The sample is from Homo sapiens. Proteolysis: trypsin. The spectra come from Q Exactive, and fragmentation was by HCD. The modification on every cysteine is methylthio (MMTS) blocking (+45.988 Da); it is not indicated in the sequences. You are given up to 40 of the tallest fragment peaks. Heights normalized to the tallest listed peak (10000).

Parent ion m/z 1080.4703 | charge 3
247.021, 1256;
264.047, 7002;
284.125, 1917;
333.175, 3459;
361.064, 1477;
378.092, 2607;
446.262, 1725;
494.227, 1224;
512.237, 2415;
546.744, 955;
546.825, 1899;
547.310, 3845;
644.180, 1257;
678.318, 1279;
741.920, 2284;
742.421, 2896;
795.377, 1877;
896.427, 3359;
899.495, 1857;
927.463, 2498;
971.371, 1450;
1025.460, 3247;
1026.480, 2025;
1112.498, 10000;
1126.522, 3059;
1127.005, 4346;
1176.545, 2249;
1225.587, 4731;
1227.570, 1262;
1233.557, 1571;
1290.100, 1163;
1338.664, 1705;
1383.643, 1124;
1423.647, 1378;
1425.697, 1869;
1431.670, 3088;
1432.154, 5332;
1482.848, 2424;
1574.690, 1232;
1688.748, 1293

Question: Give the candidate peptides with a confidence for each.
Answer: CNNPGEIDVPSHELNCSLLSETCVTIGEK, probability 99%

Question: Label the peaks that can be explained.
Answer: 247.02 -> b2-17 | 264.05 -> b2 | 284.13 -> internal PGE | 333.18 -> y3 | 361.06 -> b3-17 | 378.09 -> b3 | 446.26 -> y4 | 512.24 -> internal PGEID | 547.31 -> y5 | 644.18 -> b6-17 | 678.32 -> internal PSHELN | 795.38 -> y7 | 896.43 -> y8 | 971.37 -> b9-17 | 1025.46 -> y9 | 1112.50 -> y10 | 1126.52 -> y20^2 | 1225.59 -> y11 | 1233.56 -> y22^2 | 1290.10 -> y23^2 | 1338.66 -> y12 | 1425.70 -> y13 | 1431.67 -> y26^2 | 1574.69 -> y14 | 1688.75 -> y15

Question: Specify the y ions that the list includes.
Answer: y3, y4, y5, y7, y8, y9, y10, y11, y12, y13, y14, y15, y20, y22, y23 and y26.

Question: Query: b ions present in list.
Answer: b2 and b3.